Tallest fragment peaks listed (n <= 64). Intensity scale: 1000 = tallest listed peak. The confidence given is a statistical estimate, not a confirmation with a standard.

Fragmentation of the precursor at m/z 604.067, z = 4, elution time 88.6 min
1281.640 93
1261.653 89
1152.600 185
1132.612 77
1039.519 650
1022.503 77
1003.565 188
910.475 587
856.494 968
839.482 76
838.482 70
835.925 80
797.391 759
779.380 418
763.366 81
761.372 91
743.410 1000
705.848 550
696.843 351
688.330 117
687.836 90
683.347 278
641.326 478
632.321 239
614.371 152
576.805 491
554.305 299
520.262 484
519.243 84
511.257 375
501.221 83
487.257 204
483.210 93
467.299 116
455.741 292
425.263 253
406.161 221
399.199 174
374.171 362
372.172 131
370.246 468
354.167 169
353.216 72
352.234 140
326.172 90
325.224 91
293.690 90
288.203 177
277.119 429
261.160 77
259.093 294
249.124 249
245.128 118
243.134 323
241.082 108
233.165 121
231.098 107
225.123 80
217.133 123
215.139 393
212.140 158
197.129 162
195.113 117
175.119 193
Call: KIQPFELFEEIELNEEHLR
Confidence: confident, 99%
Could also be: none
Elemental formula: C110H169N27O34; Calculated mass: 2412.2325 Da; Backbone bonds with an ion: 16 of 18; Neutral mass: 2412.239 Da
Ions assigned: y1 (175.119) | int EL-CO (215.139) | int PF-CO (217.133) | int EL-H2O (225.123) | int EE-CO (231.098) | int LF-CO (233.165) | int EE-H2O (241.082) | int EL (243.134) | int PF (245.128) | int FE-CO (249.124) | int EE (259.093) | int LF (261.160) | int FE (277.119) | y2 (288.203) | b3-H2O (352.234) | b3-NH3 (353.216) | b3 (370.246) | int PFE (374.171) | y6(2+) (399.199) | int FEE (406.161) | y3 (425.263) | y7(2+) (455.741) | b4 (467.299) | int PFEL (487.257) | int EEIE (501.221) | y8-H2O(2+) (511.257) | int ELFE (519.243) | y8(2+) (520.262) | y4 (554.305) | y9(2+) (576.805) | b5 (614.371) | y10-H2O(2+) (632.321) | y10(2+) (641.326) | y5 (683.347) | y11-H2O(2+) (696.843) | y11(2+) (705.848) | b6 (743.410) | int PFELFE (763.366) | y12(2+) (779.380) | y6 (797.391) | y13(2+) (835.925) | b7-H2O (838.482) | b7-H2O M+1 (839.482) | b7 (856.494) | y7 (910.475) | b8 (1003.565) | y16(2+) (1022.503) | y8 (1039.519) | b9 (1132.612) | y9 (1152.600) | b10 (1261.653) | y10 (1281.640)

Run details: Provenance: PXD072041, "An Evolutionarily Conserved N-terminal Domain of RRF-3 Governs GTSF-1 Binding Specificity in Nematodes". The study's record names Caenorhabditis briggsae and Pristionchus pacificus. Sample details: material: whole animals (gravid adults); genotype: wild type; treatment: IgG control (rabbit IgG); time: adult; extract: immunoprecipitation. Protease: trypsin. Data were collected with HCD fragmentation on Q Exactive Plus.